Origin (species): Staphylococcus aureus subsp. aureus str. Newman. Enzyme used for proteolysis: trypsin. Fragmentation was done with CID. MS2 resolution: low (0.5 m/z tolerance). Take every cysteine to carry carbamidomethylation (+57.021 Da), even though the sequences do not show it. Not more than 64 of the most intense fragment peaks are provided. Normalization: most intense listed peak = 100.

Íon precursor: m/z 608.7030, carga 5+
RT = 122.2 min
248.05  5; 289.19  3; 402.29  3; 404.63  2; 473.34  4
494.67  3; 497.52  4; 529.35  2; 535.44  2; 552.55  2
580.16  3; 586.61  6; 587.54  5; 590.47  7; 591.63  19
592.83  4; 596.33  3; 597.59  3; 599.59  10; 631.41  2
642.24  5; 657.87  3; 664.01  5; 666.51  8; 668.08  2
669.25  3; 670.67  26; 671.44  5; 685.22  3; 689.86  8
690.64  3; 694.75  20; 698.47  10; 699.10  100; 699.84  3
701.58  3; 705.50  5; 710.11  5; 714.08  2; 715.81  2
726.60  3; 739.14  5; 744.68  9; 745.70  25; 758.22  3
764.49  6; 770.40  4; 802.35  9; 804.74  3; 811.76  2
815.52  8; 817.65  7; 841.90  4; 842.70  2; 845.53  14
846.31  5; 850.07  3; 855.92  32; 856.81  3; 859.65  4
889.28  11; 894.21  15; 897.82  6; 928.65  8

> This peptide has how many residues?
Length: 25 residues.

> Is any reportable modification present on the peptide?
Yes, list a heavy SILAC label on K9, a heavy SILAC label on K19 and a heavy SILAC label on K25.

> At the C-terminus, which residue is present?
K, lysine.

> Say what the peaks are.
855.92: y21+++ | 745.70: y12++ | 894.21: y22+++ | 845.53: y14++ or y7-NH3+ | 889.28: y15++ | 802.35: y13++ | 248.05: b2+

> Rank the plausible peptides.
  SCLNDCYDK[+8.0142]VSSIYDHLVK[+8.0142]EESLIK[+8.0142]: 0.99

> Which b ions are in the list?
b2.

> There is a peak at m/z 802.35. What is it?
The ion observed at m/z 802.35 is y13++. It represents the last 13 residues (IYDHLVKEESLIK), charge 2+.

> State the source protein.
6-phosphogluconate dehydrogenase, decarboxylating (NWMN_2201, A0A0H3KID5), residues 167 to 191.

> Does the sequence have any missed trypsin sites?
No site was missed.